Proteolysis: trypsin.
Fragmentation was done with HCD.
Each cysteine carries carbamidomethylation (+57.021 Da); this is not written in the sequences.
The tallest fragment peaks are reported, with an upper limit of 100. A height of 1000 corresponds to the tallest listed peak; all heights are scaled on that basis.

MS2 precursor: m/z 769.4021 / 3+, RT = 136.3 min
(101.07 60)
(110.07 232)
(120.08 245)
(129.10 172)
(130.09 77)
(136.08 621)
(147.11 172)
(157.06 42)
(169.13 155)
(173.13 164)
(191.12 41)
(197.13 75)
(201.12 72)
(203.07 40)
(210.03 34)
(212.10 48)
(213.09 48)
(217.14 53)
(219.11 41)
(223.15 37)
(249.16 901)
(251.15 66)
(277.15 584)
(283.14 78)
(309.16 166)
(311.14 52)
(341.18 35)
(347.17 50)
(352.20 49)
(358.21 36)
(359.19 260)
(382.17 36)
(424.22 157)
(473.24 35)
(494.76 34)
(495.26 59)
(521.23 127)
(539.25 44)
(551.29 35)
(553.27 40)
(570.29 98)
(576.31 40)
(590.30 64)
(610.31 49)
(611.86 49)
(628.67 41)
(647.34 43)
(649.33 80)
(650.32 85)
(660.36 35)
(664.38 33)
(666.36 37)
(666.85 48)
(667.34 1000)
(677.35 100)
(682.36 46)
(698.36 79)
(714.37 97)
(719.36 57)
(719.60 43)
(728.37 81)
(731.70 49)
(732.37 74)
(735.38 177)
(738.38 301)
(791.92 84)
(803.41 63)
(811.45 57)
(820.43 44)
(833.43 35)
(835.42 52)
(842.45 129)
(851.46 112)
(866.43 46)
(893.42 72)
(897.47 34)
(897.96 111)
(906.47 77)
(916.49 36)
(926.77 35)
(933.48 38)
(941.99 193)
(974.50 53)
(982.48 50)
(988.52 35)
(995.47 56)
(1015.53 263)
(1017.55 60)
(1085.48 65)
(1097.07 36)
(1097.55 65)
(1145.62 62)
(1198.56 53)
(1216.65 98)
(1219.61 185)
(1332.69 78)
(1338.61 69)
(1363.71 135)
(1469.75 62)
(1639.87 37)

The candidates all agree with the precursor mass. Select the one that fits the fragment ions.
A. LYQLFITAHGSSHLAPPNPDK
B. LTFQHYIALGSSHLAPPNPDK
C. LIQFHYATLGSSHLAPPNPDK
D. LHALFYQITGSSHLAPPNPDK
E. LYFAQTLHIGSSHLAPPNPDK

E fits best. b and y ions that find a matching peak: 18 for A, 18 for B, 18 for C, 17 for D and 27 for E.

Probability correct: 99%
What each peak is:
m/z 101.07: imm Q
m/z 110.07: imm H
m/z 120.08: imm F
m/z 129.10: y1-H2O
m/z 130.09: y1-NH3
m/z 136.08: imm Y
m/z 147.11: y1
m/z 191.12: FA-CO internal
m/z 212.10: PN internal
m/z 213.09: PD internal
m/z 219.11: FA internal
m/z 223.15: LH-CO internal
m/z 249.16: a2
m/z 251.15: LH internal
m/z 277.15: b2
m/z 283.14: YF-CO internal
m/z 309.16: PPN internal
m/z 311.14: YF internal
m/z 341.18: y3-H2O
m/z 347.17: FAQ internal
m/z 352.20: TLH internal
m/z 359.19: y3
m/z 382.17: YFA internal
m/z 424.22: b3
m/z 473.24: y4
m/z 494.76: y9^2
m/z 495.26: b4
m/z 521.23: PPNPD internal
m/z 570.29: y5
m/z 610.31: y12^2
m/z 649.33: y6-H2O
m/z 650.32: y6-NH3
m/z 666.85: y13^2
m/z 667.34: y6
m/z 677.35: y19^3
m/z 719.36: b13-H2O^2
m/z 728.37: b13^2
m/z 731.70: y20^3
m/z 735.38: y14^2
m/z 738.38: y7
m/z 791.92: y15^2
m/z 820.43: b15^2
m/z 833.43: y16-H2O^2
m/z 842.45: y16^2
m/z 851.46: y8
m/z 897.47: y17-H2O^2
m/z 897.96: y17-NH3^2
m/z 906.47: y17^2
m/z 933.48: y18-NH3^2
m/z 941.99: y18^2
m/z 974.50: b8
m/z 988.52: y9
m/z 1015.53: y19^2
m/z 1097.07: y20^2
m/z 1219.61: y12
m/z 1332.69: y13
m/z 1469.75: y14